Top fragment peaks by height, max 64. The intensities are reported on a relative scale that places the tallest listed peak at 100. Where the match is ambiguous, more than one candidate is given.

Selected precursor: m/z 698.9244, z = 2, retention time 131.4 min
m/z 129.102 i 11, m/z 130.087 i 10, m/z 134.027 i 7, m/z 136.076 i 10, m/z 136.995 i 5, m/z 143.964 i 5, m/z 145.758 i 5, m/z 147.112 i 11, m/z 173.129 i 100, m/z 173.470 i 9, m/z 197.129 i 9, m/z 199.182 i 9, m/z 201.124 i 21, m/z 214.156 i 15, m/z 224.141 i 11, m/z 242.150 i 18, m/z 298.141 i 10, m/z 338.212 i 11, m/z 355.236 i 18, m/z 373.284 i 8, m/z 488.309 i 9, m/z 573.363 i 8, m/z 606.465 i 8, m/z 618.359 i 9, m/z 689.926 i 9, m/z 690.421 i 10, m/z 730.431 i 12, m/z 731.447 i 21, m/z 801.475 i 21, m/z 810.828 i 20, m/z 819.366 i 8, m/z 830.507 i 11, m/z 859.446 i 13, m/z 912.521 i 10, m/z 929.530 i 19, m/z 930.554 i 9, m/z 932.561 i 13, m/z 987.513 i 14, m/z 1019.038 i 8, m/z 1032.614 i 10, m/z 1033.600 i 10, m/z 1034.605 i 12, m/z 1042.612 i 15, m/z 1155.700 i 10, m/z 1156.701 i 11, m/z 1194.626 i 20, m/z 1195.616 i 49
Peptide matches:
- QLLLQDIAELIK, 99%
Elemental formula: C64H113N15O19 | Precursor error: +0.4 ppm | Neutral mass: 1395.834 Da | Residues whose order the peaks leave open: Q1-L2, D6-I7, A8-E9
What each peak is: y1-H2O+ 129.102; y1-NH3+ 130.087; y1+ 147.112; a2+ 214.156; b2-H2O+ 224.141; b2+ 242.150; b3-NH3+ 338.212; b3+ 355.236; y3+ 373.284; y5+ 573.363; precursor-H2O++ 689.926; precursor-NH3++ 690.421; y7+ 801.475; y8-NH3+ 912.521; y8+ 929.530; y9+ 1042.612; y10+ 1155.700; y10+ 13C 1156.701

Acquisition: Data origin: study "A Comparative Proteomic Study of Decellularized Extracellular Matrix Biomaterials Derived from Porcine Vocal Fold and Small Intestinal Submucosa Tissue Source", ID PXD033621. The sample was obtained from Sus scrofa. Conditions of this sample: material: vocal fold; treatment: decellularized. The digest was prepared with trypsin. The data come from Orbitrap Fusion.